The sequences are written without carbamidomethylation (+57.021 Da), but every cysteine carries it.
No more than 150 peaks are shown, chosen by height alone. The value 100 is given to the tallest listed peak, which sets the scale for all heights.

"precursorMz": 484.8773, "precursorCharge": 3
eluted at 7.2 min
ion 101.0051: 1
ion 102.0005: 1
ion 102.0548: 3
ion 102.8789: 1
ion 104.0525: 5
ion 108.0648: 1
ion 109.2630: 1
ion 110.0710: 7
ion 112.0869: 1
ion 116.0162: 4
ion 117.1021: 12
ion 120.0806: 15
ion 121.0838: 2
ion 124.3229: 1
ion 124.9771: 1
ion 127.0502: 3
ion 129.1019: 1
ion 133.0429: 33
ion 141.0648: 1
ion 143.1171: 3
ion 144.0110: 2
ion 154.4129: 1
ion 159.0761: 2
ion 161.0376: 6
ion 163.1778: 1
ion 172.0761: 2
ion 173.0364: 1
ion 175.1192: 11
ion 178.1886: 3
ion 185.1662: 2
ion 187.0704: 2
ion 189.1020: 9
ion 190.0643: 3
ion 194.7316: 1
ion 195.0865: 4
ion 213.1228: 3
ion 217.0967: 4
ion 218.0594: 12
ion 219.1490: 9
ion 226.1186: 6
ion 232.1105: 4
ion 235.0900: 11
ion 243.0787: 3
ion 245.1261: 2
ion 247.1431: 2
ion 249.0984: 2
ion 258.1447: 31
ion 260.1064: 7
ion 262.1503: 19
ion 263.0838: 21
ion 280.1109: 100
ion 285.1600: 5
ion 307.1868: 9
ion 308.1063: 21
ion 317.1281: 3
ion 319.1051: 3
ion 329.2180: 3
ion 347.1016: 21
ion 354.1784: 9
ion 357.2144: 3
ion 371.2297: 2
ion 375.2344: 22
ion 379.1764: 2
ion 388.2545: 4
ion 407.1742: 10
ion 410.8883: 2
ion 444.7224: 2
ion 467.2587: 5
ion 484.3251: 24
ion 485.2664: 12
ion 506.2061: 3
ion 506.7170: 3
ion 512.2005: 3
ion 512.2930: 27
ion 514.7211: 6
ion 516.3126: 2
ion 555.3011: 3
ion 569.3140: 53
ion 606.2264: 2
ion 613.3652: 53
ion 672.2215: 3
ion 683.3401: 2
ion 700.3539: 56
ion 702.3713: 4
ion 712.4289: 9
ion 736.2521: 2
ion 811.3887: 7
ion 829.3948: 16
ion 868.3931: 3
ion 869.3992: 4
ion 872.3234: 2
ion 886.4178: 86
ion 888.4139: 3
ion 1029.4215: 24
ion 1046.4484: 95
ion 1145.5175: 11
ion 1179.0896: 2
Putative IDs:
  CFVCGEMGHLSR | 99%
Modified residues: only the fixed ones
Monoisotopic mass: 1451.6108 Da
Precursor error: -0.5 ppm
Explained intensity: 69%
Bond coverage: 10 of 11
Observed mass: 1451.610 Da
Residues the ladder does not order: C1-F2
Peaks accounted for:
* 280.11 = a2
* 1046.45 = y9
* 886.42 = y8
* 700.35 = y6
* 569.31 = y5
* 133.04 = a1
* 512.29 = y4
* 1029.42 = y9-NH3
* 375.23 = y3
* 308.11 = b2
* 347.10 = int(CGE)
* 262.15 = y2
* 829.39 = y7
* 120.08 = imm. F
* 218.06 = int(CG)
* 175.12 = y1
* 1145.52 = y10
* 407.17 = b3
* 219.15 = int(FV-CO)
* 811.39 = y7-H2O
* 260.11 = int(VC)
* 110.07 = imm. H
* 514.72 = y9-H2O^2
* 104.05 = imm. M
* 285.16 = y5^2
* 869.40 = y8-NH3
* 232.11 = int(VC-CO)
* 195.09 = int(GH)
* 190.06 = int(CG-CO)
* 317.13 = int(VCG)
* 102.05 = imm. E
* 187.07 = int(GE)
* 379.18 = a3
* 247.14 = int(FV)
* 245.13 = y2-NH3
* 159.08 = int(GE-CO)
* 121.08 = imm. F iso1
* 112.09 = imm. R-NH3

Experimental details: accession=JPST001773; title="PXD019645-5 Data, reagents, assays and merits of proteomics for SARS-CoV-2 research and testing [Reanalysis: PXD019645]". Digestion of the proteins employed trypsin. MS instrument: Orbitrap Fusion Lumos.